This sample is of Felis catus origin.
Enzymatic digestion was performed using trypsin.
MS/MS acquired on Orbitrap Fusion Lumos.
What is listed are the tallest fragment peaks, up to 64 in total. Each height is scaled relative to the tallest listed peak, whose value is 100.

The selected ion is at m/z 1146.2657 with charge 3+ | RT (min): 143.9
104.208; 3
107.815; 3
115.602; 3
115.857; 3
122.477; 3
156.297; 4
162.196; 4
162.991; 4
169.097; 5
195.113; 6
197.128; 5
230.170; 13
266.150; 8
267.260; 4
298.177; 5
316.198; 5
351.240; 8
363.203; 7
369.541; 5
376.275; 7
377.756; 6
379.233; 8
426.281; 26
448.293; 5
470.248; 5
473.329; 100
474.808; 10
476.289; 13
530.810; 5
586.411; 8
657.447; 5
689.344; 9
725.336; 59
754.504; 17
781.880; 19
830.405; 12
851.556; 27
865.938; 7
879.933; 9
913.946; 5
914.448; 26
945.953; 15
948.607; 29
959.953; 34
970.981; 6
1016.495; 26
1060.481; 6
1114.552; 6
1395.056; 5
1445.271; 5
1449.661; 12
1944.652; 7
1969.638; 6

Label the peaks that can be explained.
376.275 = y1 +K(+229.16), 473.329 = y2 +P, 586.411 = y3 +I, 657.447 = y4 +A, 754.504 = y5 +P, 377.756 = y5^2+, 851.556 = y6 +P, 426.281 = y6^2+, 948.607 = y7 +P, 474.808 = y7^2+, 1449.661 = b10, 725.336 = b10^2+, 781.880 = b11^2+ +L, 830.405 = b12^2+ +P, 879.933 = b13^2+ +V, 959.953 = b14^2+ +C(+57.02), 1016.495 = b15^2+ +L, 1114.552 = b17^2+ +PV, 169.097 = internal-PA, 195.113 = internal-PP, 197.128 = internal-PV, 266.150 = internal-PPA, 298.177 = internal-PVT, 363.203 = internal-PPPA, 379.233 = internal-PPAI, 476.289 = internal-PPPAI, 230.170 = whole tag

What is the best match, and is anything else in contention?
(+229.16)-C(+57.02)TEEGRWSVDLPVC(+57.02)LPVTC(+57.02)PPPAIPK(+229.16) (high, 99%)

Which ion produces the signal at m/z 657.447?
m/z 657.447 is y4: the last 4 residues (AIPK), charge 1+.

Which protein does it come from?
Beta-2-glycoprotein 1 (APOH, A0ABI7X0V5), residues 124 to 149.